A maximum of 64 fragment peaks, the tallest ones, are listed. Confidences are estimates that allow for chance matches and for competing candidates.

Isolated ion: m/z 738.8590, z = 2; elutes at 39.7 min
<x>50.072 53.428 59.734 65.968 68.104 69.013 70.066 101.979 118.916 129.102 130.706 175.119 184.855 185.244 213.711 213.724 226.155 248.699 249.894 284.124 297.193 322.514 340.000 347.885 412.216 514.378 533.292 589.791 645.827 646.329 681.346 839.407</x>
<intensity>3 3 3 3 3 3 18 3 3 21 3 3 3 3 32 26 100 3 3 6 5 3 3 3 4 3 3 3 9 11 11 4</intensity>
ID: DAPKPEPYPYGSR
Confidence: high
Modified residues: none; Calculated mass: 1475.7045 Da; Protein match: Glucose-6-phosphate 1-dehydrogenase (CNAG_03245, J9VSV4); Stretches of unproven order: P5-E6, P7-S12
Fragment annotation: 175.119 -> y1; 839.407 -> y7; 645.827 -> y11^2; 681.346 -> y12^2; 284.124 -> b3; 412.216 -> b4; 70.066 -> imm. P; 646.329 -> y11^2 M+1

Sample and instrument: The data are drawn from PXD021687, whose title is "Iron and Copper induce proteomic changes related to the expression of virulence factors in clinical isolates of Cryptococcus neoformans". The biological source of the sample is Cryptococcus neoformans VNI. The study asks how combined iron and copper exposure changes the cytoplasmic proteome of two clinical isolates of Cryptococcus neoformans var. grubii VNI with high and low pathogenicity. Each isolate was grown in minimal medium with or without 50 µM iron plus 500 µM copper, in four biological replicates, and the conditions were compared by label-free quantitative proteomics. The digestion used trypsin. Measured on Q Exactive HF.